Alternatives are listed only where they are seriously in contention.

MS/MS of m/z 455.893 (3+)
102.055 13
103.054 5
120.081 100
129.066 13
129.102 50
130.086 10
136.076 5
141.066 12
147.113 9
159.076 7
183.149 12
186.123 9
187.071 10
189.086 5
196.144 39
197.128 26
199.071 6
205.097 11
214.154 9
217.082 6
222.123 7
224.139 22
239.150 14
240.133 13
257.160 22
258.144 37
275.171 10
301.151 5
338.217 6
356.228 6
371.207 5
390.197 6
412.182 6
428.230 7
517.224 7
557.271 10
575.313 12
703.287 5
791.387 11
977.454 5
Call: QLFGESEGKDQK
Assignment confidence: 99%
Next best: none
Explained intensity: 69%; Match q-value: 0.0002; Protein's organism: Priestia megaterium; Measured neutral mass: 1364.657 Da; Residues whose order the peaks leave open: Q1-F3, G4-E5, S6-E7, G8-K9
Marked peaks: 102.055 is imm E, 120.081 is imm F, 129.102 is y1-H2O, 130.086 is y1-NH3, 147.113 is y1, 159.076 is internal GE-CO, 186.123 is internal GK, 187.071 is internal GE, 189.086 is internal ES-CO, 199.071 is internal ES-H2O, 205.097 is internal FG, 214.154 is a2, 217.082 is internal ES, 224.139 is b2-H2O, 257.160 is y2-H2O, 258.144 is y2-NH3, 275.171 is y2, 301.151 is internal GKD, 371.207 is b3-H2O, 390.197 is y3, 428.230 is b4-H2O, 557.271 is b5-H2O, 575.313 is y5, 791.387 is y7, 977.454 is y9

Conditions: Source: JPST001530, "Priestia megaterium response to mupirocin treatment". The sample is from Priestia megaterium NBRC 15308 = ATCC 14581. The sample: strain: NBRC 15308 (ATCC 14581). Protein cleavage by trypsin. Measurements were performed with Q Exactive as the instrument.